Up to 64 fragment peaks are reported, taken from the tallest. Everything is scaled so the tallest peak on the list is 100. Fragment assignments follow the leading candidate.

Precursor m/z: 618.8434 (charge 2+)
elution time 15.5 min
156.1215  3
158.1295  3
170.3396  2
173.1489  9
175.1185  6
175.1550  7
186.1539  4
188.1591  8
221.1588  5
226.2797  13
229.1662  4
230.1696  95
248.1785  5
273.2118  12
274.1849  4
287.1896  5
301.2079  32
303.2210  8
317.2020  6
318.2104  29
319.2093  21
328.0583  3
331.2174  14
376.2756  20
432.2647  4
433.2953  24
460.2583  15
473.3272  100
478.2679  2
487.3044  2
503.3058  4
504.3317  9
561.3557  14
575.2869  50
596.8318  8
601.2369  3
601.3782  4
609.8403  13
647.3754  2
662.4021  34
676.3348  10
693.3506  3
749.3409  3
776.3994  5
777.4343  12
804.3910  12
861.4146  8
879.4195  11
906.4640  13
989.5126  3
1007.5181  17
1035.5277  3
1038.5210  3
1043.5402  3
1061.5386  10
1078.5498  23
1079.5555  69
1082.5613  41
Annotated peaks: 376.2756 [y1], 433.2953 [y2], 561.3557 [y3], 662.4021 [y4], 777.4343 [y5], 906.4640 [y6], 331.2174 [b1], 460.2583 [b2], 575.2869 [b3], 676.3348 [b4], 804.3910 [b5], 861.4146 [b6], 303.2210 [a1], 432.2647 [a2], 776.3994 [a5], 609.8403 [precursor-H2O++], 230.1696 [whole tag]
Sequence: (tmt)-TEDTQGK(tmt), confident, 99%
Formula: C46[13C]8H91N11[15N]2O19; Precursor mass error: -3.3 ppm; Explained intensity: 41%; Bonds covered: 6 of 6; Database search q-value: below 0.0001; Protein: Kinase D-interacting substrate of 220 kDa (KIDINS220, Q9ULH0); Location: 642-648; Species: Homo sapiens; Order not fixed by the main ion series: none

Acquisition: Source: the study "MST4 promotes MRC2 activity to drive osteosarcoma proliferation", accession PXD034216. Species sampled: Homo sapiens. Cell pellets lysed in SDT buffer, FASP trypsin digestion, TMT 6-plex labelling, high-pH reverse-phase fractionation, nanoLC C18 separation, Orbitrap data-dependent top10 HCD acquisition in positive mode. Recorded for this sample: strain: SaOS-2; material: osteosarcoma cells; tmt mix: MST4 overexpression and empty vector control, three replicates each. Proteolytic enzyme: trypsin. Instrument: Orbitrap Fusion; fragmentation: HCD.